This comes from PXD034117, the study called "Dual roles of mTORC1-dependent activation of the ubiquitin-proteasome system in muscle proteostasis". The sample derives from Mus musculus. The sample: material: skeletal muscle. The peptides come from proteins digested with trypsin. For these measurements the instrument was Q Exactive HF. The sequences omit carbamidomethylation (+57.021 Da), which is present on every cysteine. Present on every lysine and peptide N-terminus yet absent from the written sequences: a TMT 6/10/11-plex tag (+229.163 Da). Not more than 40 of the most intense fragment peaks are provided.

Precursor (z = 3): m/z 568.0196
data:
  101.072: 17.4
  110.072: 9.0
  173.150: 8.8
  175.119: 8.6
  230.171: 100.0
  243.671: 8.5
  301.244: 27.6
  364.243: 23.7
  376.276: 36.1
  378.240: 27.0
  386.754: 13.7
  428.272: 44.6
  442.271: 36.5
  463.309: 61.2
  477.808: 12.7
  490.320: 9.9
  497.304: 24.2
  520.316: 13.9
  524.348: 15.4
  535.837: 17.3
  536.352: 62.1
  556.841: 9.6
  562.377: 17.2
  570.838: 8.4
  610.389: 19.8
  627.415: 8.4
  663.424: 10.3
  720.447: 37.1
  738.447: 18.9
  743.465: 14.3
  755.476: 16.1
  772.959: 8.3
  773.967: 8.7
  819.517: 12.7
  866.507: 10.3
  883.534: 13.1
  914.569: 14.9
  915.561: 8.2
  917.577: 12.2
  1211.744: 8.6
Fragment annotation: 376.276 (y1), 463.309 (y2), 562.377 (y3), 663.424 (y4), 720.447 (y5), 819.517 (y6), 627.415 (b3), 755.476 (b4), 378.240 (b4(2+)), 883.534 (b5), 442.271 (b5(2+)), 520.316 (b7(2+)), 570.838 (b8(2+)), 497.304 (b2-NH3), 610.389 (b3-NH3), 738.447 (b4-NH3), 866.507 (b5-NH3), 101.072 (immonium Q), 230.171 (tag ion)
Matches:
1. RQLQQVGTVSK 99%
Mods: only the fixed ones; Elemental formula: C68[13C]8H134N20[15N]2O21; Intensity explained: 58%; Cleavages seen: 8 of 10; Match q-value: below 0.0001; Neutral mass: 1701.037 Da; Stretches of unproven order: R1-L3